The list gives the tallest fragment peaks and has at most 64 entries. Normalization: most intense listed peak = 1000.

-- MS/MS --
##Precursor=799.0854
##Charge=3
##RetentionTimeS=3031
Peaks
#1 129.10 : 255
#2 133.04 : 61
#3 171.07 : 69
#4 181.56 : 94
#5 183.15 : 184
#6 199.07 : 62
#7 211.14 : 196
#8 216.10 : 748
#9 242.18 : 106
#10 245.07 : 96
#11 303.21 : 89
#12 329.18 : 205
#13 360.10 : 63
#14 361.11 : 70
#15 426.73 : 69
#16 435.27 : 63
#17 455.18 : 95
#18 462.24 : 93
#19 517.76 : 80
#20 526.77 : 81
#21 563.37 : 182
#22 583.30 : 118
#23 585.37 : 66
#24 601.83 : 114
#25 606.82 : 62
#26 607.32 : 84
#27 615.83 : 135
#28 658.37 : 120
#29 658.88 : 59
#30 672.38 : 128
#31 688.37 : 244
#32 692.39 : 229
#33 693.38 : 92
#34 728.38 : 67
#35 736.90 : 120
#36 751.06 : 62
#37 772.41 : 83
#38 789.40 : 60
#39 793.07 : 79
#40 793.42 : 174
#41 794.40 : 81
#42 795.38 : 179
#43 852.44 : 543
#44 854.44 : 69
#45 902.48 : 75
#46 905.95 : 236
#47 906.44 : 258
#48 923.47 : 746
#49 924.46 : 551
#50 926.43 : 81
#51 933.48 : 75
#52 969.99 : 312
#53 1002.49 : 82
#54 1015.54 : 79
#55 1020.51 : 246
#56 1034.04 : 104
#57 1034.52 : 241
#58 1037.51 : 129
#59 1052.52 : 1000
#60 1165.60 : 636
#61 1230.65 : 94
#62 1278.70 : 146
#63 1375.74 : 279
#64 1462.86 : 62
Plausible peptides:
1) TNLKKC(+57.02)STSPLLEAC(+57.02)EFLRK (high)
Elemental formula: C103H175N29O32S2 | Monoisotopic mass: 2394.2399 Da | Precursor error: -2.3 ppm | Matched intensity: 77% | Backbone bonds with an ion: 13 of 19 | Organism: Homo sapiens | Residues the ladder does not order: T1-N2, C6-T8, C15-E16, F17-L18, R19-K20
Labelled peaks:
129.10  y1-H2O
133.04  Imm-C(cam)
183.15  internal-PL-CO
199.07  b2-NH3
211.14  internal-PL
216.10  b2
242.18  internal-LK
303.21  y2
329.18  b3
426.73  y6 2+
462.24  y7 2+
517.76  y8-H2O 2+
526.77  y8 2+
563.37  y4
583.30  y9 2+
585.37  b5
606.82  b11-H2O 2+
607.32  b11-NH3 2+
615.83  b11 2+
672.38  b12 2+
688.37  y11 2+
728.38  b6-NH3
736.90  b13 2+
772.41  b14 2+
793.07  precursor-H2O 3+
793.42  precursor-NH3 3+
852.44  y6
905.95  y15 2+
906.44  y7-NH3
923.47  y7
933.48  b8
969.99  y16 2+
1002.49  b9-H2O
1020.51  b9
1034.04  y17 2+
1034.52  y8-H2O
1052.52  y8
1165.60  y9
1230.65  b11
1278.70  y10
1375.74  y11

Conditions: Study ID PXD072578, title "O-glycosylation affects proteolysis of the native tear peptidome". The sample analysed here came from Homo sapiens. The peptides were not produced by a protease digestion step. Instrument = Orbitrap Eclipse; fragmentation = HCD.